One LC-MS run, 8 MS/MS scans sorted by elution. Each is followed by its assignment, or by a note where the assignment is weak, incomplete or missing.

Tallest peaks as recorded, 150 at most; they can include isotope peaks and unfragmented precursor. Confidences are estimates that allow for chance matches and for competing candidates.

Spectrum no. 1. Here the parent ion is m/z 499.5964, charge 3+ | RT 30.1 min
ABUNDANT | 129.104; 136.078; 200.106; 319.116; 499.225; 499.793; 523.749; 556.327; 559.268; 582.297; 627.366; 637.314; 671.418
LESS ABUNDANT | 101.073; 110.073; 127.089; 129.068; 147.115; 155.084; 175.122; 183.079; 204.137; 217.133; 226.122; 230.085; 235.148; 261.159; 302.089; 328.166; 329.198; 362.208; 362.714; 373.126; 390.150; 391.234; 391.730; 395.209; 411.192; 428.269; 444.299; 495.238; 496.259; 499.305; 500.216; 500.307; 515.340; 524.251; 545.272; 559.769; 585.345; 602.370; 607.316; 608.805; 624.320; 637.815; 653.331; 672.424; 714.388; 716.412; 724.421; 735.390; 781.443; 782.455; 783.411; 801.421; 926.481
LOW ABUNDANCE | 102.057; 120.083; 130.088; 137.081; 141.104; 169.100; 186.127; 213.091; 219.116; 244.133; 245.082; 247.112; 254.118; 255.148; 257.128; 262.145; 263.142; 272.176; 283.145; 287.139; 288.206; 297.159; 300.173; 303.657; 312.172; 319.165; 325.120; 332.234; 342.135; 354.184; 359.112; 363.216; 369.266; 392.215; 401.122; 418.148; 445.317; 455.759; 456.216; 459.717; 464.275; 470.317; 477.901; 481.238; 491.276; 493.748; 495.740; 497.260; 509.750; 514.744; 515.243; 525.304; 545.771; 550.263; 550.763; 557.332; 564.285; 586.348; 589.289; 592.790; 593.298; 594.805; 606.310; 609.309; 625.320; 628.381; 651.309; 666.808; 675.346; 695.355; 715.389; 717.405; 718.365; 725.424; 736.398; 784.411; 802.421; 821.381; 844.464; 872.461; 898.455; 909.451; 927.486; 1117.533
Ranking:
1. RLVTDESAQTGYR via the M+1 peak, high
Modified residues: none
Share of listed intensity explained: 15%
Assigned peaks:
175.12 y1
395.21 y3
496.26 y4
624.32 y5
695.36 y6
369.27 b3
470.32 b4
585.35 b5
714.39 b6
801.42 b7
872.46 b8
606.31 y5-H2O
303.66 y5-H2O^2+
127.09 b2-NH3^2+
783.41 b7-H2O
844.46 a8
101.07 immonium Q
102.06 immonium E
136.08 immonium Y
137.08 immonium Y 13C
497.26 y4 13C
586.35 b5 13C
607.32 y5-H2O 13C
625.32 y5 13C
715.39 b6 13C
784.41 b7-H2O 13C
802.42 b7 13C

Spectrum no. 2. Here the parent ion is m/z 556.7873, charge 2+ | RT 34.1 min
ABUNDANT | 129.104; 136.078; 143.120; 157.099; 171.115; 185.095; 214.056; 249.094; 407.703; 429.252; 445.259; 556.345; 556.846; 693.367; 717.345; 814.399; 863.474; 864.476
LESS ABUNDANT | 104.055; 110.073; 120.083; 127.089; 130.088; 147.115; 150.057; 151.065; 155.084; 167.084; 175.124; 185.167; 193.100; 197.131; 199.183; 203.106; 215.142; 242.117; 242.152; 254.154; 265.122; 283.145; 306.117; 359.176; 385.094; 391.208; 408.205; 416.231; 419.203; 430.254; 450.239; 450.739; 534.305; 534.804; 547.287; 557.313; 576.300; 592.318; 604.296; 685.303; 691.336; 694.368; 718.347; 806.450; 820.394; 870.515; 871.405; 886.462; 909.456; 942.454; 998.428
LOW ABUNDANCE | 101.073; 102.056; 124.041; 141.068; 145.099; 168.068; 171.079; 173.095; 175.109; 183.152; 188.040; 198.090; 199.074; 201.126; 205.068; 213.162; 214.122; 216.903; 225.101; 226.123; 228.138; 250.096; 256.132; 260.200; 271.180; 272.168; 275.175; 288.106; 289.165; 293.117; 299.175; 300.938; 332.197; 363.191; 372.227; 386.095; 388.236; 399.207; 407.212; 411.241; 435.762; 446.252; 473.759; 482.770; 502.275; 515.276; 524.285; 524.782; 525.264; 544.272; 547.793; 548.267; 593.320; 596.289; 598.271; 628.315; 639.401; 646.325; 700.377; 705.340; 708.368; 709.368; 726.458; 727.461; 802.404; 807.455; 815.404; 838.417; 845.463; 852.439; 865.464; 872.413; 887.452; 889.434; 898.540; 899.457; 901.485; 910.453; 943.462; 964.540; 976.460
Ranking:
1. TM(ox)GLTYPGGAK via the M+1 peak, very high
Modified residues: oxidation on M2
Share of listed intensity explained: 30%
Protein's organism: Brochothrix thermosphacta
Assigned peaks:
147.12 y1
275.18 y3
332.20 y4
429.25 y5
592.32 y6
693.37 y7
806.45 y8
863.47 y9
249.09 b2
306.12 b3
419.20 b4
129.10 y1-H2O
130.09 y1-NH3
201.13 y2-NH3
845.46 y9-H2O
185.10 b2-CH4SO
242.12 b3-CH4SO
288.11 b3-H2O
391.21 a4
524.29 prec-CH4SO^2+
283.15 internal-PGGA
104.06 immonium M
136.08 immonium Y
250.10 b2 13C
430.25 y5 13C
524.78 prec-CH4SO^2+ 13C
593.32 y6 13C
694.37 y7 13C
807.46 y8 13C
864.48 y9 13C

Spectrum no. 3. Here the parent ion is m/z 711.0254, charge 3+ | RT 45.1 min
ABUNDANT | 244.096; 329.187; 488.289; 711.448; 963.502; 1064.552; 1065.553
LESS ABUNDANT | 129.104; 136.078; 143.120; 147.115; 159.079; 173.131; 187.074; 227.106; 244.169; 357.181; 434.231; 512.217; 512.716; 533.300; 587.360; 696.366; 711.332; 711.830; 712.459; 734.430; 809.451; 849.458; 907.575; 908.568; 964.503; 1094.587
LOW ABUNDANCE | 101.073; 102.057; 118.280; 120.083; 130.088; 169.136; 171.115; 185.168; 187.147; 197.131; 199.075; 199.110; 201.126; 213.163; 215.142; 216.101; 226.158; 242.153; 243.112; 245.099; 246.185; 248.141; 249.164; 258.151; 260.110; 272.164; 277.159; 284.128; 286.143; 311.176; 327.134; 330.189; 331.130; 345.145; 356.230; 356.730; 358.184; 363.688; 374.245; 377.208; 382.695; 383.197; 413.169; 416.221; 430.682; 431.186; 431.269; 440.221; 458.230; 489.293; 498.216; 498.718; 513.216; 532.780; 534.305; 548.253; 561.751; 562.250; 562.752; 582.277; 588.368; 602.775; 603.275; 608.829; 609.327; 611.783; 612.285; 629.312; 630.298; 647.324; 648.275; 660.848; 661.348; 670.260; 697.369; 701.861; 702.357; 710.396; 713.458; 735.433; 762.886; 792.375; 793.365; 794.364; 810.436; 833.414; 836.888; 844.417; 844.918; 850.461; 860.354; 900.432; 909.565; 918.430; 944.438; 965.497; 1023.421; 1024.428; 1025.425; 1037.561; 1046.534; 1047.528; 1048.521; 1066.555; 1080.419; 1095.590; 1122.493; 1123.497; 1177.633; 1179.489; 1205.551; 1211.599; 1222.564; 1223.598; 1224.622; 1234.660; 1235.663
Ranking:
1. QFKQDYPEGEVLYVGTEK via the M+1 peak, very high
Modified residues: none
Share of listed intensity explained: 18%
Protein's organism: Brochothrix thermosphacta
Assigned peaks:
147.12 y1
377.21 y3
434.23 y4
533.30 y5
696.37 y6
809.45 y7
1037.56 y9
1094.59 y10
660.85 y12^2+
647.32 b5
1222.56 b10
611.78 b10^2+
129.10 y1-H2O
130.09 y1-NH3
258.15 y2-H2O
416.22 y4-H2O
629.31 b5-H2O
630.30 b5-NH3
792.38 b6-H2O
793.37 b6-NH3
602.78 b10-H2O^2+
101.07 a1
248.14 a2
102.06 immonium E
120.08 immonium F
136.08 immonium Y
534.31 y5 13C
603.28 b10-H2O^2+ 13C
612.29 b10^2+ 13C
661.35 y12^2+ 13C
697.37 y6 13C
794.36 b6-NH3 13C
1095.59 y10 13C

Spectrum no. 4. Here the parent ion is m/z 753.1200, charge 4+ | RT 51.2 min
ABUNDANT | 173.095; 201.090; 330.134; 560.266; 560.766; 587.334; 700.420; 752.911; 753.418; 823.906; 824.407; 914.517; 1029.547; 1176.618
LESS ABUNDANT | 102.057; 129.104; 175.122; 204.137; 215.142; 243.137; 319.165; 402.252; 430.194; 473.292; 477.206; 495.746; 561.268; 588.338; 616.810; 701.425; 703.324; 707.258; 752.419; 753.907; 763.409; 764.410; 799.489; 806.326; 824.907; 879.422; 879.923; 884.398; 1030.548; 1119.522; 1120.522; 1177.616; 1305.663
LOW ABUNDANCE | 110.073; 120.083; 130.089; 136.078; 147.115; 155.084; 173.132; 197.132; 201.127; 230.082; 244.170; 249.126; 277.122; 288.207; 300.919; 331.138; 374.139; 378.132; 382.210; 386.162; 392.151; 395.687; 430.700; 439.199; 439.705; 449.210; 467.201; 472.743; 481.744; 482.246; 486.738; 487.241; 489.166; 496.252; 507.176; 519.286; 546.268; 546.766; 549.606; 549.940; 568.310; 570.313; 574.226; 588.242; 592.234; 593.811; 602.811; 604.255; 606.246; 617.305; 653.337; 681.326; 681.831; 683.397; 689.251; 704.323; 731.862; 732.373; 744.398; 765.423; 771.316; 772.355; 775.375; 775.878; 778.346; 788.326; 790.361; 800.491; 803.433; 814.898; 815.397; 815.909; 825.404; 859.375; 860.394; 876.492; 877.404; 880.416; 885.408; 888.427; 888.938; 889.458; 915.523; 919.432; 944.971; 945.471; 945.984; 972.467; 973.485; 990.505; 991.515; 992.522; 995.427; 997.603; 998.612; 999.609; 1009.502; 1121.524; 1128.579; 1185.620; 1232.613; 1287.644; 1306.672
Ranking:
1. DDVHHVSSLEIEPSYNGHDIPFSIDGK via the M+2 peak, very high
Modified residues: none
Share of listed intensity explained: 42%
Protein's organism: Brochothrix thermosphacta
Assigned peaks:
147.12 y1
204.14 y2
319.17 y3
519.29 y5
763.41 y7
382.21 y7^2+
876.49 y8
991.52 y9
1128.58 y10
731.86 y13^2+
775.38 y14^2+
823.91 y15^2+
549.61 y15^3+
888.43 y16^2+
944.97 y17^2+
1009.50 y18^2+
330.13 b3
604.26 b5
703.32 b6
790.36 b7
395.69 b7^2+
439.20 b8^2+
495.75 b9^2+
1119.52 b10
560.27 b10^2+
1232.61 b11
616.81 b11^2+
681.33 b12^2+
129.10 y1-H2O
130.09 y1-NH3
814.90 y15-H2O^2+
815.40 y15-NH3^2+
879.42 y16-H2O^2+
772.36 b7-H2O
859.38 b8-H2O
430.19 b8-H2O^2+
972.47 b9-H2O
486.74 b9-H2O^2+
477.21 internal-EPSY
617.31 internal-PFSIDG
102.06 immonium E
110.07 immonium H
120.08 immonium F
136.08 immonium Y
331.14 b3 13C
430.70 b8-H2O^2+ 13C
439.71 b8^2+ 13C
487.24 b9-H2O^2+ 13C
496.25 b9^2+ 13C
549.94 y15^3+ 13C
560.77 b10^2+ 13C
561.27 b10^2+ 13C2
681.83 b12^2+ 13C
704.32 b6 13C
764.41 y7 13C
775.88 y14^2+ 13C
824.41 y15^2+ 13C
824.91 y15^2+ 13C2
825.40 y15^2+ 13C3
879.92 y16-H2O^2+ 13C
945.47 y17^2+ 13C
992.52 y9 13C
1120.52 b10 13C
1121.52 b10 13C2

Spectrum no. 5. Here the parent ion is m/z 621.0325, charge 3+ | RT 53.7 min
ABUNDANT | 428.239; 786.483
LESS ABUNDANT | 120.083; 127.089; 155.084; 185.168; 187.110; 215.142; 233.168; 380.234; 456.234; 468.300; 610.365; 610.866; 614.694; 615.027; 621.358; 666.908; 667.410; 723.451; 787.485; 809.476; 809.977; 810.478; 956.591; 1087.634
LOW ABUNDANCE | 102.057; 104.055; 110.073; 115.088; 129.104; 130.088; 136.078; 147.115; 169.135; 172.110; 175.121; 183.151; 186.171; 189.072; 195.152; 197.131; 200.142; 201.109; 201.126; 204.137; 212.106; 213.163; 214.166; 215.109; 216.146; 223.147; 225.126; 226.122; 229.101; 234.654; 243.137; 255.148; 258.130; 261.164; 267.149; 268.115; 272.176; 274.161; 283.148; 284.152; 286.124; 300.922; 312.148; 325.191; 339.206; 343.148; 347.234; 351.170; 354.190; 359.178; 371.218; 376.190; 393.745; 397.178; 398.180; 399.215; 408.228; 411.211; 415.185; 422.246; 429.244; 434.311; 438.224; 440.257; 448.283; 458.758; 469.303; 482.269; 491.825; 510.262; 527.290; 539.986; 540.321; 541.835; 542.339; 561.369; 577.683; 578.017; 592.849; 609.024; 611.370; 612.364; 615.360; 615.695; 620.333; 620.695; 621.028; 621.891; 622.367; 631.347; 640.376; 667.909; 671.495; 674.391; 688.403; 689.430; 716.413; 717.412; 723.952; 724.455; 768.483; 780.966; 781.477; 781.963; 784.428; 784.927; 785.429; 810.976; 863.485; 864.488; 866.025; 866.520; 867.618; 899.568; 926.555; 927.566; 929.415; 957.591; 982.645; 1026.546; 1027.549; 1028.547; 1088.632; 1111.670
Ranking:
1. ELGDILHRPTFIPVPR via the M+1 peak, very high
Modified residues: none
Share of listed intensity explained: 35%
Assigned peaks:
175.12 y1
272.18 y2
468.30 y4
234.65 y4^2+
926.56 y8
541.84 y9^2+
610.37 y10^2+
666.91 y11^2+
723.45 y12^2+
780.97 y13^2+
809.48 y14^2+
539.99 y14^3+
866.03 y15^2+
577.68 y15^3+
243.14 b2
415.19 b4
255.15 y2-NH3
225.13 b2-H2O
397.18 b4-H2O
510.26 b5-H2O
458.76 b8-H2O^2+
631.35 b11-H2O^2+
102.06 a1
215.14 a2
614.69 prec-H2O^3+
620.70 prec^3+
110.07 immonium H
120.08 immonium F
216.15 a2 13C
398.18 b4-H2O 13C
469.30 y4 13C
540.32 y14^3+ 13C
542.34 y9^2+ 13C
578.02 y15^3+ 13C
610.87 y10^2+ 13C
611.37 y10^2+ 13C2
615.03 prec-H2O^3+ 13C
615.36 prec-H2O^3+ 13C2
615.70 prec-H2O^3+ 13C3
621.03 prec^3+ 13C
667.41 y11^2+ 13C
667.91 y11^2+ 13C2
723.95 y12^2+ 13C
724.46 y12^2+ 13C2
809.98 y14^2+ 13C
810.48 y14^2+ 13C2
810.98 y14^2+ 13C3
866.52 y15^2+ 13C
927.57 y8 13C

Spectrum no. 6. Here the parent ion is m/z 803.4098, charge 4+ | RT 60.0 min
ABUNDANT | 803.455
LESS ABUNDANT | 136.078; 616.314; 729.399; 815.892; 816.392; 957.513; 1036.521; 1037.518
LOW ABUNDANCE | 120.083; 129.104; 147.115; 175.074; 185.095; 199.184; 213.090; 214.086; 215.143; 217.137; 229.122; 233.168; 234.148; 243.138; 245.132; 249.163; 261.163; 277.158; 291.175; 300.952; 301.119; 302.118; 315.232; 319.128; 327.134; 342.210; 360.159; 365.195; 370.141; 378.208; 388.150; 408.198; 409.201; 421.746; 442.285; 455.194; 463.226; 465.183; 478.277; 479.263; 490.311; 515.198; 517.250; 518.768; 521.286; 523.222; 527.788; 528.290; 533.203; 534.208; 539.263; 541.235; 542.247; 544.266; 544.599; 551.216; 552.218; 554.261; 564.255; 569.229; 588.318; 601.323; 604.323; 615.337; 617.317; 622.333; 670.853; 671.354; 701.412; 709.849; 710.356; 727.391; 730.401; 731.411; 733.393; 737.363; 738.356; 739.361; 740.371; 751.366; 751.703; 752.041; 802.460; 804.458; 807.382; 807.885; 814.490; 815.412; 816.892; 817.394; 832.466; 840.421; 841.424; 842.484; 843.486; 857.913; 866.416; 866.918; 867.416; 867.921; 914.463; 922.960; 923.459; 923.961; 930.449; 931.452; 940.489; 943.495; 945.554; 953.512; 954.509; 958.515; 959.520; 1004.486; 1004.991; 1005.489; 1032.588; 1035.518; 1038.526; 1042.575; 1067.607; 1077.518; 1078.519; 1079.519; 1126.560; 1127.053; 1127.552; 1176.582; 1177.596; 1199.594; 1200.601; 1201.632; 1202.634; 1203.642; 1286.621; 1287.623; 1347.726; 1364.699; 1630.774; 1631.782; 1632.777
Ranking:
1. RSESGVIIDPFYLTPDNQVFDAEHLMSK via the M+2 peak, very high
Modified residues: none
Share of listed intensity explained: 56%
Protein's organism: Brochothrix thermosphacta
Assigned peaks:
147.12 y1
234.15 y2
478.28 y4
615.34 y5
815.41 y7
930.45 y8
1077.52 y9
539.26 y9^2+
1176.58 y10
709.85 y12^2+
1630.77 y14
815.89 y14^2+
544.27 y14^3+
866.42 y15^2+
922.96 y16^2+
1004.49 y17^2+
1126.56 y19^2+
751.37 y19^3+
616.31 b6
729.40 b7
842.48 b8
421.75 b8^2+
957.51 b9
479.26 b9^2+
527.79 b10^2+
1201.63 b11
601.32 b11^2+
1364.70 b12
129.10 y1-H2O
807.38 y14-NH3^2+
940.49 b9-NH3
588.32 a6
814.49 a8
185.10 internal-DP-CO
213.09 internal-DP
215.14 internal-LT
217.14 internal-PF-CO
229.12 internal-ID
245.13 internal-PF
249.16 internal-YL-CO
277.16 internal-YL
327.13 internal-PDN
342.21 internal-IID
360.16 internal-DPF
378.21 internal-YLT
408.20 internal-PFY
455.19 internal-PDNQ
521.29 internal-PFYL
554.26 internal-PDNQV
622.33 internal-PFYLT
120.08 immonium F
136.08 immonium Y
409.20 internal-PFY 13C
528.29 b10^2+ 13C
544.60 y14^3+ 13C
617.32 b6 13C
710.36 y12^2+ 13C
730.40 b7 13C
731.41 b7 13C2
751.70 y19^3+ 13C
752.04 y19^3+ 13C2
807.89 y14-NH3^2+ 13C
816.39 y14^2+ 13C
816.89 y14^2+ 13C2
817.39 y14^2+ 13C3
843.49 b8 13C
866.92 y15^2+ 13C
867.42 y15^2+ 13C2
867.92 y15^2+ 13C3
923.46 y16^2+ 13C
923.96 y16^2+ 13C2
931.45 y8 13C
958.52 b9 13C
959.52 b9 13C2
1004.99 y17^2+ 13C
1005.49 y17^2+ 13C2
1078.52 y9 13C
1079.52 y9 13C2
1127.05 y19^2+ 13C
1127.55 y19^2+ 13C2
1202.63 b11 13C
1203.64 b11 13C2
1631.78 y14 13C
1632.78 y14 13C2

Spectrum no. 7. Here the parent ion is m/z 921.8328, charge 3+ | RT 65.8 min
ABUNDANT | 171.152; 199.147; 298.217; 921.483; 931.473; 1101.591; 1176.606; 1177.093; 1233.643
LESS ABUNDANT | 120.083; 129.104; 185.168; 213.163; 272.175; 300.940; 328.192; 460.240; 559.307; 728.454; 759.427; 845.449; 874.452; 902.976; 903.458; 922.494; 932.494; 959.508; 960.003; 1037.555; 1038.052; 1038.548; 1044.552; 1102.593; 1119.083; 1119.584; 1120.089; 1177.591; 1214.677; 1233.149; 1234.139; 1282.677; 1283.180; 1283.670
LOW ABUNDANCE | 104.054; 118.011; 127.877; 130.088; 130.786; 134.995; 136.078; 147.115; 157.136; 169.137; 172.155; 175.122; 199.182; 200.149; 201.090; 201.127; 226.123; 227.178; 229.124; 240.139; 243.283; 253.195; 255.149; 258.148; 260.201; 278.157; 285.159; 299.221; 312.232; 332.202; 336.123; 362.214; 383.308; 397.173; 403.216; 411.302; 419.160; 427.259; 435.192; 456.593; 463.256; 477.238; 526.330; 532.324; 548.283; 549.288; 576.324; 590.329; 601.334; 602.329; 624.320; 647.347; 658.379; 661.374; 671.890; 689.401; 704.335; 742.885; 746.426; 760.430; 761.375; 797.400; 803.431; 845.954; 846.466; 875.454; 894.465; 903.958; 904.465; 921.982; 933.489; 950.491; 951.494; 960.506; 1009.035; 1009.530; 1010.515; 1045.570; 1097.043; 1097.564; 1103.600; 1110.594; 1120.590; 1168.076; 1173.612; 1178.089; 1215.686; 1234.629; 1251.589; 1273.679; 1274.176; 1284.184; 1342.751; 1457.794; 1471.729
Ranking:
1. VVVLDYGVLDTMDKLGLGDTVVGMPR via the M+1 peak, very high
Modified residues: none
Share of listed intensity explained: 67%
Assigned peaks:
175.12 y1
272.18 y2
403.22 y3
460.24 y4
559.31 y5
658.38 y6
759.43 y7
874.45 y8
931.47 y9
1044.55 y10
1101.59 y11
1214.68 y12
1342.75 y13
671.89 y13^2+
1457.79 y14
845.45 y16^2+
902.98 y17^2+
959.51 y18^2+
1009.04 y19^2+
1037.56 y20^2+
1119.08 y21^2+
1176.61 y22^2+
1233.15 y23^2+
1282.68 y24^2+
199.15 b2
298.22 b3
411.30 b4
526.33 b5
689.40 b6
746.43 b7
255.15 y2-NH3
894.47 y17-NH3^2+
950.49 y18-H2O^2+
1168.08 y22-NH3^2+
1273.68 y24-H2O^2+
171.15 a2
383.31 a4
185.17 internal-VL-CO
201.13 internal-TV
213.16 internal-VL
312.23 internal-VVL
328.19 internal-VLD
336.12 internal-DYG
427.26 internal-VVLD
435.19 internal-DYGV
104.05 immonium M
136.08 immonium Y
172.16 a2 13C
200.15 b2 13C
299.22 b3 13C
760.43 y7 13C
845.95 y16^2+ 13C
875.45 y8 13C
960.00 y18^2+ 13C
960.51 y18^2+ 13C2
1009.53 y19^2+ 13C
1038.05 y20^2+ 13C
1038.55 y20^2+ 13C2
1102.59 y11 13C
1103.60 y11 13C2
1119.58 y21^2+ 13C
1120.09 y21^2+ 13C2
1120.59 y21^2+ 13C3
1215.69 y12 13C
1233.64 y23^2+ 13C
1234.14 y23^2+ 13C2
1274.18 y24-H2O^2+ 13C
1283.18 y24^2+ 13C

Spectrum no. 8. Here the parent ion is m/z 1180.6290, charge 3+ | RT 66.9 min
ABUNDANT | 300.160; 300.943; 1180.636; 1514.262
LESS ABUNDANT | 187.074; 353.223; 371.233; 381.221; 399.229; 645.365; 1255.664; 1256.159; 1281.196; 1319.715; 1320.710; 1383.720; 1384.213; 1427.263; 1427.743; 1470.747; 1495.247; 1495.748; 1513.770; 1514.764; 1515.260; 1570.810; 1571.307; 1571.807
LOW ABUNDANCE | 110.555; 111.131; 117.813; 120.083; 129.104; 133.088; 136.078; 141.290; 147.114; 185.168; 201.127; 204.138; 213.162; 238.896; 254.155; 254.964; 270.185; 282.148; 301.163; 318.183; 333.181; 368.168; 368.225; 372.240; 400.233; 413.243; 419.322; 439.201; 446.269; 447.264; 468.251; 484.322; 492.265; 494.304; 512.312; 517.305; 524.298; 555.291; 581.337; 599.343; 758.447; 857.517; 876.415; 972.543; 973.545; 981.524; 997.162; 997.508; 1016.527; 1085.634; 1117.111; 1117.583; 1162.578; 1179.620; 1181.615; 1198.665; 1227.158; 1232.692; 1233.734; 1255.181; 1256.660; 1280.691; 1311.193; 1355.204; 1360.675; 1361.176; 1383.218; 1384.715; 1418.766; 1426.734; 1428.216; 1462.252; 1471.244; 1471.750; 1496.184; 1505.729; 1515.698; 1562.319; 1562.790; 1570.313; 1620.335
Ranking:
1. EGLVLSSSGAQGGYSLAANKN(deam)DVSFLDVIQAIEGK via the M+1 peak, low
2. EGLVLSSSGAQGGYSLAAN(deam)KNDVSFLDVIQAIEGK via the M+1 peak, very low
Protein's organism: Brochothrix thermosphacta
Assigned peaks under the best match:
147.11 y1
204.14 y2
333.18 y3
446.27 y4
517.31 y5
645.37 y6
758.45 y7
857.52 y8
972.54 y9
1085.63 y10
1232.69 y11
1319.72 y12
981.52 y18^2+
1117.11 y21^2+
1227.16 y23^2+
1255.66 y24^2+
1355.20 y26^2+
1383.72 y27^2+
1470.75 y29^2+
1570.81 y31^2+
1620.34 y32^2+
187.07 b2
300.16 b3
399.23 b4
512.31 b5
599.34 b6
129.10 y1-H2O
1311.19 y25-NH3^2+
1462.25 y29-NH3^2+
1505.73 y30-NH3^2+
1562.32 y31-NH3^2+
282.15 b3-H2O
381.22 b4-H2O
494.30 b5-H2O
581.34 b6-H2O
371.23 a4
484.32 a5
185.17 internal-LV-CO
201.13 internal-LS
213.16 internal-LV
270.19 internal-GLV
447.26 internal-VSFL
120.08 immonium F
136.08 immonium Y
301.16 b3 13C
372.24 a4 13C
400.23 b4 13C
973.55 y9 13C
1256.16 y24^2+ 13C
1256.66 y24^2+ 13C2
1320.71 y12 13C
1384.21 y27^2+ 13C
1384.72 y27^2+ 13C2
1471.24 y29^2+ 13C
1471.75 y29^2+ 13C2
1571.31 y31^2+ 13C
1571.81 y31^2+ 13C2

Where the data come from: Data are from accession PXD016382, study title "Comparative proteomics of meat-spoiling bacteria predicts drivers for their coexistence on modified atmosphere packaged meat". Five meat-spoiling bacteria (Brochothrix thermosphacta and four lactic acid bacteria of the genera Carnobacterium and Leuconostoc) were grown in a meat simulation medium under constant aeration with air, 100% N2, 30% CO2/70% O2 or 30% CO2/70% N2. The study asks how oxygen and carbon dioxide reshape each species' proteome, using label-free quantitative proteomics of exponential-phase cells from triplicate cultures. Protease for the digest: trypsin. How were the spectra acquired? On Q Exactive HF-X, using HCD.